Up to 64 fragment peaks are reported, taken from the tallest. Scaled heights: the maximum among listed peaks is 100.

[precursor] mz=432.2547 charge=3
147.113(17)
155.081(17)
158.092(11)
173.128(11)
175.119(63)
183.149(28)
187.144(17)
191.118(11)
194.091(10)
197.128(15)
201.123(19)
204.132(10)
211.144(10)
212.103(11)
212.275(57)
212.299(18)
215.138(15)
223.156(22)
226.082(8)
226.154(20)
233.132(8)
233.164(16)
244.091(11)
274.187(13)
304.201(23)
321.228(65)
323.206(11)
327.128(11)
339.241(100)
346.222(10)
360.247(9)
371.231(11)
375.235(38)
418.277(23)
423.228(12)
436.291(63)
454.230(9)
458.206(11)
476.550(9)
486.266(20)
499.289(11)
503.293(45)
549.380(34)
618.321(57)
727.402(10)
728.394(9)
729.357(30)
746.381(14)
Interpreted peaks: y1+ +R 175.119, y2+ +V 274.187, y3+ +T 375.235, y4+ +Q 503.293, y5+ +D 618.321, y6+ +Q 746.381, b2+ +KP 226.154, b3+ +I 339.241, b4+ +P 436.291, b5+ +L 549.380, y1-NH3+ 158.092, y4-NH3+ 486.266, y6-NH3+ 729.357, b3-H2O+ 321.228, b4-H2O+ 418.277, int TV-CO 173.128, int PI-CO 183.149, int TV 201.123, int PI 211.144, int QD 244.091, int PLQD 454.230
Call: KPIPLQDQTVR [very high]
Modifications: none; Calculated mass: 1293.7405 Da; Error: +1.4 ppm; Intensity explained: 64%; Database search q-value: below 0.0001; Protein match: G patch domain-containing protein 1 (GPATCH1, Q9BRR8); Residues: 30-40; Species: Homo sapiens; Observed mass: 1293.742 Da; Residues whose order the peaks leave open: K1-P2

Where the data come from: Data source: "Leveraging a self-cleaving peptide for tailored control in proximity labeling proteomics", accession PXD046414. The sample derives from Homo sapiens. Recorded for this sample: material: cells; extract: streptavidin pull-down of biotinylated proteins. For digestion, trypsin was used. The mass spectrometer used for acquisition was Q Exactive HF. Processing: isotope clusters collapsed and converted to charge 1; other peaks left as measured.